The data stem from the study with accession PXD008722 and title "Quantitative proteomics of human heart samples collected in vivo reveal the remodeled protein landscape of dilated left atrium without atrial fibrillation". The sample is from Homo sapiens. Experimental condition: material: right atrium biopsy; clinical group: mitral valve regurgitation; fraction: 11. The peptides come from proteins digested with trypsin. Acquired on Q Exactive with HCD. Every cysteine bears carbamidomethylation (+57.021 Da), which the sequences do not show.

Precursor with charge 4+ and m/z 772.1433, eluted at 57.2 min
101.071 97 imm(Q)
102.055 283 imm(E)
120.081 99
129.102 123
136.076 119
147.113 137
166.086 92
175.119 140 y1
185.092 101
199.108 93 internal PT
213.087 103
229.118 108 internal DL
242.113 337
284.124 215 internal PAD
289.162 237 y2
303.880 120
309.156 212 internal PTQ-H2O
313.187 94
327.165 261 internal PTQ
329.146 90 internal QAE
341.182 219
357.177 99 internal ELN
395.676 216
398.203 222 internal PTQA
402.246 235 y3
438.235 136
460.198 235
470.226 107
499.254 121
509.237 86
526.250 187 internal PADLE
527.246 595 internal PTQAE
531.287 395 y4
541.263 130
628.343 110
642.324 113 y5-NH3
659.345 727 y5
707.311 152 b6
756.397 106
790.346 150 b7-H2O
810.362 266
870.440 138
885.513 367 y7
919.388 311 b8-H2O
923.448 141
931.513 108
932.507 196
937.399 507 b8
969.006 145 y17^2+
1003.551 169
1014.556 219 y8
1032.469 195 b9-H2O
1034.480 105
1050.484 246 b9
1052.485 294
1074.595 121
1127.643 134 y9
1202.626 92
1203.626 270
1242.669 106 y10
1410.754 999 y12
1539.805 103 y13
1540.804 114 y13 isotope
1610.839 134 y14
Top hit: VMSEM(+15.99)LTELVPTQAEPADLELLQELNR
Posterior probability: 50%
Next best: VM(+15.99)SEMLTELVPTQAEPADLELLQELNR (50%)
These differ only in where the modification sits.
Source protein: Target of Myb1 membrane trafficking protein (TOM1, O60784)